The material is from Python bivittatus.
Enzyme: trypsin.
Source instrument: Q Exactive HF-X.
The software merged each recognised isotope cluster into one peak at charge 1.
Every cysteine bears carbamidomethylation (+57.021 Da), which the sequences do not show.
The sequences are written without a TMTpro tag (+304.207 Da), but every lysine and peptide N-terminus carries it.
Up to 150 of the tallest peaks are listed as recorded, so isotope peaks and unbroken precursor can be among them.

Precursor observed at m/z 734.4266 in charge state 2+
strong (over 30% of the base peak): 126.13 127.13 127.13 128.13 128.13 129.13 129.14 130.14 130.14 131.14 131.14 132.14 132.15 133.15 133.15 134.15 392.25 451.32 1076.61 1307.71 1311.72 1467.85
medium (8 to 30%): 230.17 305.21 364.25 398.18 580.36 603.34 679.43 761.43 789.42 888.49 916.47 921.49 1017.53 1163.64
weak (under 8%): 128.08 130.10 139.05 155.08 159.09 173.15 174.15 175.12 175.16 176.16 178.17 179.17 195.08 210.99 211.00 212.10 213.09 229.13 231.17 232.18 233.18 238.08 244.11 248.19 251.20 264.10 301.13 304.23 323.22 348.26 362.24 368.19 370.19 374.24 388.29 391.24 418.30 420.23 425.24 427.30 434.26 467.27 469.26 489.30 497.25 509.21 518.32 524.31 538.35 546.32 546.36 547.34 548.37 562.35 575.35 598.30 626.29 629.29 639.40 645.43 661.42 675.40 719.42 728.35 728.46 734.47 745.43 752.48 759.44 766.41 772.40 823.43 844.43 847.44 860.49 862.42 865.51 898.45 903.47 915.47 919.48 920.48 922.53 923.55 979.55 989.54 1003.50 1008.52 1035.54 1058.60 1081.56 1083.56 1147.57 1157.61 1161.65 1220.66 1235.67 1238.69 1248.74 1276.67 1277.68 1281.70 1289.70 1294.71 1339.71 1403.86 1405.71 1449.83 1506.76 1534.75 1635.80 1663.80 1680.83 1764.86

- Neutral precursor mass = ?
  Neutral mass: 1466.839 Da; formula: (m/z − 1.00728) × 2.

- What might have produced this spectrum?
  SPGGWVEK
Assignment confidence: 0.99

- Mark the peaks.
  tag reporter = 126.13; tag reporter = 127.13; tag reporter = 127.13; tag reporter = 128.13; tag reporter = 128.13; tag reporter = 129.13; tag reporter = 129.14; tag reporter = 130.14; tag reporter = 130.14; tag reporter = 131.14; tag reporter = 131.14; tag reporter = 132.14; tag reporter = 132.15; tag reporter = 133.15; tag reporter = 133.15; tag reporter = 134.15; imm W = 159.09; int(PGG) = 212.10; int(GGW) = 301.13; intact tag = 305.21; a1 = 364.25; b1 = 392.25; int(PGGW) = 398.18; y1 = 451.32; b2 = 489.30; int(PGGWV) = 497.25; a3 = 518.32; b3 = 546.32; y2-H2O = 562.35; a4 = 575.35; y2 = 580.36; b4 = 603.34; int(PGGWVE) = 626.29; y3-H2O = 661.42; y3 = 679.43; a5 = 761.43; b5 = 789.42; a6 = 860.49; y4 = 865.51; b6 = 888.49; y5 = 922.53; y5 iso1 = 923.55; y6 = 979.55; a7 = 989.54; b7 = 1017.53; y7-H2O = 1058.60; y7 = 1076.61; prec = 1467.85

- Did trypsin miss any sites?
  None were missed.

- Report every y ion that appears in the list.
  y1, y2, y3, y4, y5, y6 and y7.